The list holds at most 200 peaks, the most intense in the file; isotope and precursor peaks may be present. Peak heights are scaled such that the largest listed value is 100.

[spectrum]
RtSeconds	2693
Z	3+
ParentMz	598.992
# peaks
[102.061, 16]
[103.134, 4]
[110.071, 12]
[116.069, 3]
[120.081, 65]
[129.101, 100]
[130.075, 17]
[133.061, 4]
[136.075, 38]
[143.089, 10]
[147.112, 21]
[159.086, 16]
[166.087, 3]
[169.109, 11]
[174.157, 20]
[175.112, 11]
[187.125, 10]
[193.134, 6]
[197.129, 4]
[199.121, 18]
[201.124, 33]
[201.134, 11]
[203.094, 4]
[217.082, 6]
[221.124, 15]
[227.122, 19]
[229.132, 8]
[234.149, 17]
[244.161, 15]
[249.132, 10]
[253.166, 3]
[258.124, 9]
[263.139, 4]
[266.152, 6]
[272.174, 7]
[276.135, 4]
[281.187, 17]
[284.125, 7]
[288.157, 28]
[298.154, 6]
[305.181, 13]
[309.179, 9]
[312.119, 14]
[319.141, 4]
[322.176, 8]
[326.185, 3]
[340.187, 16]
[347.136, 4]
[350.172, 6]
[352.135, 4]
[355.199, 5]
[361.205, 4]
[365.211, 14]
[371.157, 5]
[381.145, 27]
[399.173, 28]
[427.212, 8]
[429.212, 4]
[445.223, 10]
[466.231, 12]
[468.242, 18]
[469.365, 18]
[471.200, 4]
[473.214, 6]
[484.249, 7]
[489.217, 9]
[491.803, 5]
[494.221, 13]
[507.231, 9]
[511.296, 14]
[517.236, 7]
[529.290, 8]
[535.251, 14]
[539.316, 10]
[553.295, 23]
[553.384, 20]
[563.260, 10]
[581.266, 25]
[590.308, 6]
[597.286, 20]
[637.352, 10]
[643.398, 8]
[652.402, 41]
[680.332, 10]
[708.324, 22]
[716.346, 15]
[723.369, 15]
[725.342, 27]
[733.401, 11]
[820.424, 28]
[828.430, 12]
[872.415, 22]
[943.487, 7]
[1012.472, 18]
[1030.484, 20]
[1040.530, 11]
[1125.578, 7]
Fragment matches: y1+ +K at 147.112; y3+ +AS at 305.181; y4+ +Y at 468.242; y5+ +E at 597.286; y6+ +Q at 725.342; y7+ +F at 872.415; y9+ +GT at 1030.484; b5+ at 539.316; b6+ +L at 652.402; y1-H2O+ at 129.101; y3-NH3+ at 288.157; y6-NH3+ at 708.324; y9-H2O+ at 1012.472; y9-NH3++ at 507.231; b4-NH3++ at 197.129; internal PEL-H2O at 322.176; internal PEL at 340.187; internal KPE at 355.199; imm. F at 120.081; imm. Y at 136.075
Top hit: ALKPELLGTFQEYASK
Match confidence: 0.99
Monoisotopic mass: 1793.9564 Da | Cleavages seen: 9 of 15 | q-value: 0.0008 | Cleavage: one end was not made by the enzyme

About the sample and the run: Proteins were digested with trypsin.